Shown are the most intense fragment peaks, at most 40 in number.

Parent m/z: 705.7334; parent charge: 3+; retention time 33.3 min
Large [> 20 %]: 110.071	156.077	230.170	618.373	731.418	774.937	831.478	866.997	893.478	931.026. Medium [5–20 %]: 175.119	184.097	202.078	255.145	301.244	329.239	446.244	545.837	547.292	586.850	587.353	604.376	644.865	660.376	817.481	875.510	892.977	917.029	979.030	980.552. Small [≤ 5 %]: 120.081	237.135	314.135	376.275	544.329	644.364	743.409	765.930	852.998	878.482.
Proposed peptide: (+229.16)-SETIAFK(+229.16)PESLAQVH
Estimated probability: 99%
PTMs: a TMT 6/10/11-plex tag on the N-terminus and a TMT 6/10/11-plex tag on K7
Calculated mass: 2114.1777 Da
Precursor mass error: +0.3 ppm
Explained intensity: 70%
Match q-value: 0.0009
Measured neutral mass: 2114.178 Da
Order not fixed by the main ion series: S1-E2, P8-S10
Annotated peaks:
* 110.071 = imm H
* 120.081 = imm F
* 156.077 = y1
* 230.170 = whole tag
* 237.135 = y2-H2O
* 255.145 = y2
* 314.135 = int. PES
* 446.244 = b2
* 547.292 = b3
* 618.373 = b7^2
* 660.376 = b4
* 731.418 = b5
* 765.930 = b10-H2O^2
* 774.937 = b10^2
* 831.478 = b11^2
* 866.997 = b12^2
* 878.482 = b6
* 931.026 = b13^2
* 980.552 = b14^2

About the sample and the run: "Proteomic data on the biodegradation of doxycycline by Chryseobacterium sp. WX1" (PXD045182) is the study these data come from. The sample derives from Chryseobacterium sp. P567. Conditions of this sample: strain: WX1; material: cells; time: 24 h; medium: doxycycline degradation medium. Enzyme used for proteolysis: trypsin. Data were collected with HCD fragmentation on Orbitrap Exploris 480.